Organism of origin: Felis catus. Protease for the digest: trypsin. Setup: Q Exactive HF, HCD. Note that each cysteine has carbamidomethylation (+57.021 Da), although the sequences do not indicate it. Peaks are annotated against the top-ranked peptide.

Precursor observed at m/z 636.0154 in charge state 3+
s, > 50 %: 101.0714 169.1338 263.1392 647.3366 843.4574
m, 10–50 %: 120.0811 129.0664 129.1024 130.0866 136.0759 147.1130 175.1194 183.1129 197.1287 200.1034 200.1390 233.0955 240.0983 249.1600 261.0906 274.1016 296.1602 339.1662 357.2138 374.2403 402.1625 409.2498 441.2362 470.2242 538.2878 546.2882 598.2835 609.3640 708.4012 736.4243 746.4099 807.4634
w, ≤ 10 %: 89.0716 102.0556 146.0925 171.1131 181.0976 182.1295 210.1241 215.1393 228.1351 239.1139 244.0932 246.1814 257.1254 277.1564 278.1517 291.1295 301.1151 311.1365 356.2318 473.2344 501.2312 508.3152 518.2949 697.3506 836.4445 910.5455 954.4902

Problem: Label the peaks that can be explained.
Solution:
mz,ion
101.07,immonium Q
102.06,immonium E
129.10,y1-H2O
130.09,y1-NH3
147.11,y1
169.13,a2
197.13,b2
246.18,y2
274.10,internal-TGD
278.15,internal-PPT-H2O
296.16,internal-PPT
301.12,internal-GDQ
356.23,y3-H2O
357.21,y3-NH3
374.24,y3
402.16,internal-TGDQ
441.24,internal-PTLE
470.22,internal-PVTGD
508.32,b5
538.29,y15 3+
546.29,y5
598.28,internal-PVTGDQ
647.34,y6
736.42,b7
746.41,y7
807.46,b8
843.46,y8
954.49,y9-NH3

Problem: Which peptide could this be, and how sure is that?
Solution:
1. VPPTLEVAQQPVTGDQVK (confidence 99%)